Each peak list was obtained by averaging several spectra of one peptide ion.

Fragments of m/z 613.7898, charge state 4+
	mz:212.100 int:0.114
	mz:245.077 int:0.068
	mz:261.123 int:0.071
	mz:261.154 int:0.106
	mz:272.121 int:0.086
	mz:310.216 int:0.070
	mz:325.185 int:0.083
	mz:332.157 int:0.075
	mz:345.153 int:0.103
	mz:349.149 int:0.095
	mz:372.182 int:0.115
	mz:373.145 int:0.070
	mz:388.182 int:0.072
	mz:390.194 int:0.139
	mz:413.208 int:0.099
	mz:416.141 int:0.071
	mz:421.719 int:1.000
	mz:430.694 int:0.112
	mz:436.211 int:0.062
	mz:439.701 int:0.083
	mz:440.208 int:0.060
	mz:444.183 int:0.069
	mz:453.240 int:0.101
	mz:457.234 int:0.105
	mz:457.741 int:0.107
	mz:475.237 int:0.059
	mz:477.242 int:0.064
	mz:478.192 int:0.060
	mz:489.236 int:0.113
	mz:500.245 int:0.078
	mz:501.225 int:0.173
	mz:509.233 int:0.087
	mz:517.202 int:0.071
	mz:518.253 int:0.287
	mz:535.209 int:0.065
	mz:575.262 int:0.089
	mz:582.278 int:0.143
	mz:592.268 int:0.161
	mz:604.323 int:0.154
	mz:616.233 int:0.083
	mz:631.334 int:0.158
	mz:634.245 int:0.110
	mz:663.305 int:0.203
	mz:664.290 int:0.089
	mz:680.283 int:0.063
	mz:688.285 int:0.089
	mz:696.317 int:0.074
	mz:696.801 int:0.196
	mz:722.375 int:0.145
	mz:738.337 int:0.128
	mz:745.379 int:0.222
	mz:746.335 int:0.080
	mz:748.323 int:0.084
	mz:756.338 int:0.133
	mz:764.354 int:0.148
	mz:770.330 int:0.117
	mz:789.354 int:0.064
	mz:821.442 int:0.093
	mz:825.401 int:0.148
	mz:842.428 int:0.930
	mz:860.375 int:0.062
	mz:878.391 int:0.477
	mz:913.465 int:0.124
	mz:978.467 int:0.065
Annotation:
261.154 y2 +NK
390.194 y3 +E
518.253 y4 +Q
631.334 y5 +I
745.379 y6 +N
842.428 y7 +P
421.719 y7++
913.465 y8 +A
457.234 y8++
738.337 y14++
477.242 b4
592.268 b5 +D
663.305 b6 +A
332.157 b6++
764.354 b7 +T
878.391 b8 +N
439.701 b8++
489.236 b9++ +V
575.262 b11++ +GD
696.801 b14++ +EGG
770.330 b15++ +F
372.182 y3-H2O
500.245 y4-H2O
501.225 y4-NH3
825.401 y7-NH3
413.208 y7-NH3++
746.335 b7-H2O
860.375 b8-H2O
430.694 b8-H2O++
509.233 b10-NH3++
688.285 b14-NH3++
212.100 PN internal
245.077 DE internal
272.121 VGD internal
325.185 PNI internal
349.149 YGQ internal
453.240 PNIQ internal
582.278 PNIQE internal
696.317 PNIQEN internal
440.208 b8++ isotope
457.741 y8++ isotope
Sequence: KYGQDATNVGDEGGFAPNIQENK [almost certain]
PTMs: none
Elemental formula: C104H158N30O39
Theoretical neutral mass: 2451.1302 Da
Share of listed intensity explained: 78%
Bonds covered: 15 of 22
Residues whose order the peaks leave open: K1-Q4, G10-D11, E12-G14, N22-K23

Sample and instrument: Source organism: Zea mays. The technique used to fragment the peptides was CID.